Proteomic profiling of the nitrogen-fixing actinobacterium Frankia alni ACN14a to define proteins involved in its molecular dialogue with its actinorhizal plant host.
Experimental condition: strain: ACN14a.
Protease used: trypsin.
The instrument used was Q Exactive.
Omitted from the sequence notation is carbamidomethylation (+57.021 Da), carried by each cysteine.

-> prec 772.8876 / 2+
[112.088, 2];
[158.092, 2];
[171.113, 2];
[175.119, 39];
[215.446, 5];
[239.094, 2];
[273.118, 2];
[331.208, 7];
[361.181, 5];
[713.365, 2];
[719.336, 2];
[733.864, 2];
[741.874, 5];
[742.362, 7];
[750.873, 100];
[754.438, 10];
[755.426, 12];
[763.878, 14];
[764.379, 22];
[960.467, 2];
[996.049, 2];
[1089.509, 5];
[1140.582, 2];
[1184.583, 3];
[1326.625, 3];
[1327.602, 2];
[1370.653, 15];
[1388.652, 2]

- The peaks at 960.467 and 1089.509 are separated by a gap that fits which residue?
  A difference of 129.042 is observed; it matches glutamate (E), residue mass 129.043.

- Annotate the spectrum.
  175.119 (y1) | 361.181 (y3) | 719.336 (y6) | 960.467 (y8) | 1089.509 (y9) | 713.365 (b6) | 1184.583 (b10) | 1370.653 (b12) | 158.092 (y1-NH3) | 273.118 (y2-NH3) | 171.113 (a2) | 763.878 (parent-H2O^2) | 764.379 (parent-NH3^2) | 112.088 (imm R-NH3)

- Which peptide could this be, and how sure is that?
  TPTREQIQTEADR
Estimated probability: 99%

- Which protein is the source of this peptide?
  Band 7 domain-containing protein (FRAAL0512, Q0RTB4), residues 183 to 195.

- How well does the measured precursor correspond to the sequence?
  The calculated m/z is 772.8868, so the error is +1.0 ppm.